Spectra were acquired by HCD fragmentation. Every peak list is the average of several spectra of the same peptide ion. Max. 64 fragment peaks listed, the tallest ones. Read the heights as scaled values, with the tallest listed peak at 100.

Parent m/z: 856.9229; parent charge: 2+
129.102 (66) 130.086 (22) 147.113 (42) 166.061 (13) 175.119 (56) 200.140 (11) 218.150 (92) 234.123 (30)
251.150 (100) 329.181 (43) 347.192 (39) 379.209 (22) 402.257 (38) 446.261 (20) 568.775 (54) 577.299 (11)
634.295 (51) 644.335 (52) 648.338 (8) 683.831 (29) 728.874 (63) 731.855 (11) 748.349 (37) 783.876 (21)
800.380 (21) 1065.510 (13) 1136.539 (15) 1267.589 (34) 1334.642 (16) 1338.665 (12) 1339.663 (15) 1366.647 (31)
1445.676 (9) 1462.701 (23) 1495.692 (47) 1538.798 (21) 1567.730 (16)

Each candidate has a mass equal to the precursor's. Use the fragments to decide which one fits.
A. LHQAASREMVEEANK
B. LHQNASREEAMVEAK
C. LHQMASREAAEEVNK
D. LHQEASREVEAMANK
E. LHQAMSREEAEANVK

B fits best. Matched b and y ions: 8 for A, 22 for B, 8 for C, 8 for D and 8 for E.

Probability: 99%
Ions assigned:
y1-H2O 129.102
y1-NH3 130.086
y1 147.113
y2-H2O 200.140
y2 218.150
b2 251.150
y3-H2O 329.181
y3 347.192
b3 379.209
y4 446.261
b10 2+ 568.775
y5 577.299
b11 2+ 634.295
y6 648.338
b12 2+ 683.831
y13 2+ 731.855
b13 2+ 748.349
b14 2+ 783.876
y14 2+ 800.380
b9 1065.510
b10 1136.539
b11 1267.589
y12 1334.642
a12 1338.665
a12 isotope 1339.663
b12 1366.647
y13-NH3 1445.676
y13 1462.701
b13 1495.692